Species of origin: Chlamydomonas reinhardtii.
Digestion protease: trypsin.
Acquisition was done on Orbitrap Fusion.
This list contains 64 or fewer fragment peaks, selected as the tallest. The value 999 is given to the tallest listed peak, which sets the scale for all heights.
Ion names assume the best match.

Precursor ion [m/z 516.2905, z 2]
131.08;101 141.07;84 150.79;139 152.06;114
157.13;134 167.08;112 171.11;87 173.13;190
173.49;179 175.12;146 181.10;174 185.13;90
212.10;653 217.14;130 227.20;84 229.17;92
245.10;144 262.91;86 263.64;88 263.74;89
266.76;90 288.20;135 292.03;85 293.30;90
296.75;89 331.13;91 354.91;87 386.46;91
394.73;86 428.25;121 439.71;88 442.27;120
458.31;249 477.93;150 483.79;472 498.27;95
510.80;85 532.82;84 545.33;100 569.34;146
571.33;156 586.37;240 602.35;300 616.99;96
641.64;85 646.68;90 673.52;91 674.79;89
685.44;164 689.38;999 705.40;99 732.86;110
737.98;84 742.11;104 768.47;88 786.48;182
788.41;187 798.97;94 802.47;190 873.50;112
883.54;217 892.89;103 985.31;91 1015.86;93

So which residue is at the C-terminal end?
Residue: lysine (K).

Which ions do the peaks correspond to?
689.38 (y7), 212.10 (b3-H2O), 602.35 (y6), 802.47 (y8), 428.25 (y9-H2O 2+), 873.50 (y9), 131.08 (a2), 545.33 (y5), 141.07 (b2-H2O)

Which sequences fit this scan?
GTALSGGDLLK, probability 95%
Likely also present: M[Oxidation]PTVQGILR/2 at m/z 515.79, with 175.12 (y1), 245.10 (b2), 288.20 (y2), 458.31 (y4), 586.37 (y5), 685.44 (y6), 786.48 (y7), 883.54 (y8)